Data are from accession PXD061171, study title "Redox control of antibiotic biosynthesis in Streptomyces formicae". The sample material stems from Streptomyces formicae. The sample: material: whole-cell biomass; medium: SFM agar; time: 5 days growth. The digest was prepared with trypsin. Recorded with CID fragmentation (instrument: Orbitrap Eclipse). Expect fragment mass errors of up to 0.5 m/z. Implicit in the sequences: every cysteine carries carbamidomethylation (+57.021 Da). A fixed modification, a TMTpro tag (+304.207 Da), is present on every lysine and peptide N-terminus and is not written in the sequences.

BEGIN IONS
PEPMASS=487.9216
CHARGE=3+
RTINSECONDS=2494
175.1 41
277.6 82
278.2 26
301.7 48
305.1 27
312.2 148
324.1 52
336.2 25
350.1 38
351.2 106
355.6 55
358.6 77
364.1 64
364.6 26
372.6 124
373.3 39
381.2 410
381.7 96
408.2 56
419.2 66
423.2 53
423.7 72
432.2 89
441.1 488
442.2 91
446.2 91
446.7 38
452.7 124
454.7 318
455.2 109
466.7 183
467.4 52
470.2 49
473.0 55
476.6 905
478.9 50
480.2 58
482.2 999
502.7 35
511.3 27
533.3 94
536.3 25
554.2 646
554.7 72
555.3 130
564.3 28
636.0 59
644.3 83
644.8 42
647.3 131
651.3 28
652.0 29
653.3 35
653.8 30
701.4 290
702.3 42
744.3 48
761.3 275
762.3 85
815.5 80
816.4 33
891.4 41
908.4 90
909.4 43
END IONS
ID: NNNNFIEHR, 0.99
Molecular formula: C56[13C]7H97N19[15N]2O19
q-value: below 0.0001
Precursor neutral mass: 1460.743 Da
Order taken from the database: none
Interpreted peaks: 175.1 [y(1)]; 312.2 [y(2)]; 441.1 [y(3)]; 554.2 [y(4)]; 277.6 [y(4)++]; 701.4 [y(5)]; 351.2 [y(5)++]; 815.5 [y(6)]; 408.2 [y(6)++]; 419.2 [b(1)]; 533.3 [b(2)]; 647.3 [b(3)]; 761.3 [b(4)]; 381.2 [b(4)++]; 908.4 [b(5)]; 454.7 [b(5)++]; 511.3 [b(6)++]; 644.3 [b(8)++]; 423.2 [y(3)-H2O]; 536.3 [y(4)-H2O]; 744.3 [b(4)-NH3]; 891.4 [b(5)-NH3]; 372.6 [b(4)-H2O++ or b(4)-NH3++]; 446.2 [b(5)-H2O++ or b(5)-NH3++]; 482.2 [prec-H2O+++]; 442.2 [y(3) isotope]; 702.3 [y(5) isotope]; 762.3 [b(4) isotope]; 816.4 [y(6) isotope]; 909.4 [b(5) isotope]